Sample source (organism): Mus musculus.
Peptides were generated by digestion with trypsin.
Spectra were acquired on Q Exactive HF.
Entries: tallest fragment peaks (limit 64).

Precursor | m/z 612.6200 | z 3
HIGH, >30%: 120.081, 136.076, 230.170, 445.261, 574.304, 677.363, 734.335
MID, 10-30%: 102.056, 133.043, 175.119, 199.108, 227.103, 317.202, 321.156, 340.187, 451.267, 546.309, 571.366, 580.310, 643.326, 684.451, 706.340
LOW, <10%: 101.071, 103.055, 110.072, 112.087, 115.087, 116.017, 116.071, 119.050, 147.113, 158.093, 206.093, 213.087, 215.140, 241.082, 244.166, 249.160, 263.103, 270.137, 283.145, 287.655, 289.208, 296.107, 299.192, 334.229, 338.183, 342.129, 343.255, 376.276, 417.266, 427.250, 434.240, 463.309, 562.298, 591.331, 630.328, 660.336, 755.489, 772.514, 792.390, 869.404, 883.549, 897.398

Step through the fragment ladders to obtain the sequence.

Precursor at m/z 612.6200 and 3+, hence neutral mass 1834.838 Da.

y ions in order from the C-terminus, measured from water plus a proton (19.018):
y1 175.119: +156.101 = R
y2 338.183: +163.064 = Y
y3 451.267: +113.084 = L/I
y4 580.310: +129.043 = E
y5 677.363: +97.053 = P
y6 792.390: +115.027 = D
Gap from the last y ion to MH+: 1043.46 = a gap, not read here

b ladder, read from the N-terminal end, beginning with a proton (1.007):
b1 317.202: +316.195 = S with the terminal +229.16
b2 445.261: +128.059 = Q
b3 574.304: +129.043 = E
b4 734.335: +160.031 = C(+57.02)
b5 897.398: +163.063 = Y

Across the two ladders, b 897.398 to the complement of y 792.390: 147.06 = F

Peptide match [TMT6plex]-SQEC[Carbamidomethyl]YFDPELYR; calc. mass 1834.840 Da. Note that the steps do not separate L from I.

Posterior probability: 0.99
Identified fragments: 136.076: Imm-Y, 677.363: y5, 120.081: Imm-F, 574.304: b3, 445.261: b2, 230.170: tag ion, 734.335: b4, 227.103: int(PE), 175.119: y1, 706.340: a4, 451.267: y3, 133.043: Imm-C(cam), 546.309: a3, 317.202: b1, 102.056: Imm-E, 340.187: int(PEL), 199.108: int(PE-CO), 580.310: y4, 321.156: y2-NH3, 869.404: a5, 417.266: a2, 338.183: y2, 158.093: y1-NH3, 660.336: y5-NH3, 897.398: b5, 434.240: y3-NH3, 342.129: int(DPE), 427.250: b2-H2O, 792.390: y6, 289.208: a1, 112.087: Imm-R-NH3, 213.087: int(DP), 101.071: Imm-Q, 263.103: int(FD), 562.298: y4-H2O